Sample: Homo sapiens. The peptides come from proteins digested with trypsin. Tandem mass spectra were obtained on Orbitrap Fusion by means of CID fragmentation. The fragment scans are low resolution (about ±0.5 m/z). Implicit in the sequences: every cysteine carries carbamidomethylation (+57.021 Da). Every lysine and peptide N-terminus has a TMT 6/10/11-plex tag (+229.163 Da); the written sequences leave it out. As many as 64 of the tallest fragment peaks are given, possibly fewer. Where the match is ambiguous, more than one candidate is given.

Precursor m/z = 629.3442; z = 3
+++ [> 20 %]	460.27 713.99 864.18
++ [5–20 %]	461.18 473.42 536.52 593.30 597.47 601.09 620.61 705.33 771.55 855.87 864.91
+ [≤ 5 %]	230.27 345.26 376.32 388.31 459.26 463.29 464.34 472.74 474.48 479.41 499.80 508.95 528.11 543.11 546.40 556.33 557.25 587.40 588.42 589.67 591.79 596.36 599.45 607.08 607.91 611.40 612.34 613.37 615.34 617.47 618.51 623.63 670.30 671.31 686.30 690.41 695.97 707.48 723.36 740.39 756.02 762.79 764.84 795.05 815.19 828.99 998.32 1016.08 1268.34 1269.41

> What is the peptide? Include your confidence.
1. DDPEENSLQRPK (90%)

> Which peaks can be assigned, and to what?
376.32 y1 | 473.42 y2 | 479.41 y6^2 | 536.52 y7^2 | 601.09 y8^2 | 713.99 y10^2 | 771.55 y11^2 | 345.26 b1 | 460.27 b2 | 557.25 b3 | 686.30 b4 | 707.48 b10^2 | 611.40 y3-H2O | 499.80 b7-H2O^2 | 620.61 b9-H2O^2 | 461.18 b2 13C | 474.48 y2 13C

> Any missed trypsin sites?
No site was missed.

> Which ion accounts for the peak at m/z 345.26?
The peak at m/z 345.26 belongs to b1, i.e. the first residue (D), charge 1+.

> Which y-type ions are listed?
y1, y2, y6, y7, y8, y10 and y11.